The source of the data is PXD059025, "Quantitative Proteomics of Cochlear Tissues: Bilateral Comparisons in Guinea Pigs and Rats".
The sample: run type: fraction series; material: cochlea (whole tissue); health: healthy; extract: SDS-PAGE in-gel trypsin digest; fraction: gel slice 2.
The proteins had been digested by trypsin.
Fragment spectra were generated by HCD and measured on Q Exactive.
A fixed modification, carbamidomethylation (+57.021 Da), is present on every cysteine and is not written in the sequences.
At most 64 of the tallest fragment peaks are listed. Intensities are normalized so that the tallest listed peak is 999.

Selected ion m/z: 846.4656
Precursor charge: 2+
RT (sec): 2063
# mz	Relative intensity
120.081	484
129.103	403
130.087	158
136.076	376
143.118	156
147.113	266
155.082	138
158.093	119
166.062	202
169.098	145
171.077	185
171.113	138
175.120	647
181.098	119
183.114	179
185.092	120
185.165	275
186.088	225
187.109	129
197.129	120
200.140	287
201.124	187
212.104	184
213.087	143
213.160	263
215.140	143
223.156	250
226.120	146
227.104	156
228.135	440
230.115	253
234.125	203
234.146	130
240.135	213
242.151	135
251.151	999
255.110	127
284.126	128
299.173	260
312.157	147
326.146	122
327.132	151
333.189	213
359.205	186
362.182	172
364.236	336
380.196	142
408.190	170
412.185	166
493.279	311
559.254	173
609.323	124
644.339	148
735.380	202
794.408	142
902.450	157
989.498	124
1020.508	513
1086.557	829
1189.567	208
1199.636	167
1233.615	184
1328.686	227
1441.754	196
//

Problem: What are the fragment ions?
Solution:
158.093	y1-NH3
175.120	y1
223.156	a2
251.151	b2
333.189	y3
362.182	internal HLE-H2O
364.236	b3
380.196	internal HLE
493.279	b4
559.254	y5-NH3
989.498	y9
1086.557	y10
1199.636	y11
1328.686	y12

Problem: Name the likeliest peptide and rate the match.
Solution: LHLELPSNVIQDSAR (0.99)

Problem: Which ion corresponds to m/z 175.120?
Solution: Peak m/z 175.120 -> y1: the last residue (R), charge 1+.